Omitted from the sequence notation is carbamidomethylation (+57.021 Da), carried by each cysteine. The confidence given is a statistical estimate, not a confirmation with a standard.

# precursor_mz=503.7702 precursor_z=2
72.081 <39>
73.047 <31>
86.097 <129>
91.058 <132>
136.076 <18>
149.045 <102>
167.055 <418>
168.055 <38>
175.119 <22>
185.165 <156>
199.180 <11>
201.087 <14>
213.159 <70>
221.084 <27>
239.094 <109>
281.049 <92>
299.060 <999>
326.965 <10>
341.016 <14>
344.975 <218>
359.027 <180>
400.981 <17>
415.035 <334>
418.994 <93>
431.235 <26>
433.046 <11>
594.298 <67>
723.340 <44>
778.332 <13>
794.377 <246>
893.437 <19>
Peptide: LVAEYGQAR
Confidence in the match: 99%
Monoisotopic mass: 1005.5243 Da
Share of listed intensity explained: 23%
Bond coverage: 6 of 8
Order not shown by the fragments: G6-A8
Ion assignments: 175.119 y1; 431.235 y4; 594.298 y5; 723.340 y6; 794.377 y7; 893.437 y8; 213.159 b2; 185.165 a2; 72.081 V immonium; 86.097 L/I immonium; 136.076 Y immonium

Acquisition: Organism: Pseudomonas aeruginosa BWHPSA046. Sample details: strain: PAO1; material: total cell lysate; extract: streptavidin enrichment of desthiobiotin-clicked proteins. The digesting enzyme was trypsin. For these measurements the instrument was Q Exactive Plus. Fragments with a clear isotope pattern were recalculated as singly charged ions.